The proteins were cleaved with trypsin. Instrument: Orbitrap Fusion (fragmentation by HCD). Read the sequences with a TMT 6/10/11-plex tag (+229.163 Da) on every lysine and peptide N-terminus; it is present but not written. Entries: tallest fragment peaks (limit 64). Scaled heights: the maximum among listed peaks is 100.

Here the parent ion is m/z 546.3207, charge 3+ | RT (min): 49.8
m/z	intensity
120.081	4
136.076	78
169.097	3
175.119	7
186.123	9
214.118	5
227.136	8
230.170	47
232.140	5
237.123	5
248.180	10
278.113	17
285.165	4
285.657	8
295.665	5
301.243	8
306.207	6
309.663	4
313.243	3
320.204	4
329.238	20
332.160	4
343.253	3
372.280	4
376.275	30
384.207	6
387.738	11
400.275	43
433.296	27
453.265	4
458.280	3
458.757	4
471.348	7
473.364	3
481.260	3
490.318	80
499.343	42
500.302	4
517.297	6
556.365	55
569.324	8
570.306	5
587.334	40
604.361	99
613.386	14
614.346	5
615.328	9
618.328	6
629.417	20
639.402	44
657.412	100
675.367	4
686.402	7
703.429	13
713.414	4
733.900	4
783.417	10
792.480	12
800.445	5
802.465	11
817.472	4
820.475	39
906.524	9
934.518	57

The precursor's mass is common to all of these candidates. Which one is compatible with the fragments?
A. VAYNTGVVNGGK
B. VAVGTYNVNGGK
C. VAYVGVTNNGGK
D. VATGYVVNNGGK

VAVGTYNVNGGK (B).

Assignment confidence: 99%
Peaks accounted for: y1 at 376.275, y2 at 433.296, y3 at 490.318, y4 at 604.361, y5 at 703.429, y6 at 817.472, b1 at 329.238, b2 at 400.275, b3 at 499.343, b4 at 556.365, b5 at 657.412, b6 at 820.475, b7 at 934.518, y4-NH3 at 587.334, y5-NH3 at 686.402, y6-NH3 at 800.445, b5-H2O at 639.402, b6-H2O at 802.465, a1 at 301.243, a2 at 372.280, a3 at 471.348, a5 at 629.417, a6 at 792.480, a7 at 906.524, int. NV-CO at 186.123, int. NV at 214.118, int. YN at 278.113, Y immonium at 136.076, cleaved tag at 230.170